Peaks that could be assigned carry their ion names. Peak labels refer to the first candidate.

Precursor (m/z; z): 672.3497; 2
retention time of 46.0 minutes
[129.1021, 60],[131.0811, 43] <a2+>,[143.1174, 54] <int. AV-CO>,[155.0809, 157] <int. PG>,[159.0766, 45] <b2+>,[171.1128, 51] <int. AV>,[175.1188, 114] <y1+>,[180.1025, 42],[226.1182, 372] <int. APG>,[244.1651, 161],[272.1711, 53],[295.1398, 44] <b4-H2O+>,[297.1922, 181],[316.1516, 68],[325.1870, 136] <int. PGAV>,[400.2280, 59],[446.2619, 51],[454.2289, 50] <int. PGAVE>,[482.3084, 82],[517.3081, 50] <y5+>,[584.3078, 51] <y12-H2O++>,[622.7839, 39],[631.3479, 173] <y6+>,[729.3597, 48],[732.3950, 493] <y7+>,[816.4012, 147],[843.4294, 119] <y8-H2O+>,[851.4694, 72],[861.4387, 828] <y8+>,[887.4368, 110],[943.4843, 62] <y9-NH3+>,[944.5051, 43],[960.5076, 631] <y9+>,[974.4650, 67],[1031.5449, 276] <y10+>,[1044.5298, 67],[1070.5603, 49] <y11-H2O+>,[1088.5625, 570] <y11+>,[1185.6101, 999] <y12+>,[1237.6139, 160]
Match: SAPGAVETNSAALR
P(correct): 0.99
Other candidates: n/a
Modified residues: none | Precursor mass error: +0.6 ppm | Explained intensity: 78% | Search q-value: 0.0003 | Termini: one end was not made by the enzyme | Residues the ladder does not order: S1-A2, S10-L13

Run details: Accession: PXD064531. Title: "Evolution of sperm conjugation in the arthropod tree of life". Experimental condition: organism: Cuerna striata; material: spermatostyles (pooled from several males); extract: SDS-PAGE gel slice, in-gel tryptic digest; fraction: gel slice 3. The digesting enzyme was trypsin. Note that the instrument was Orbitrap Fusion Lumos.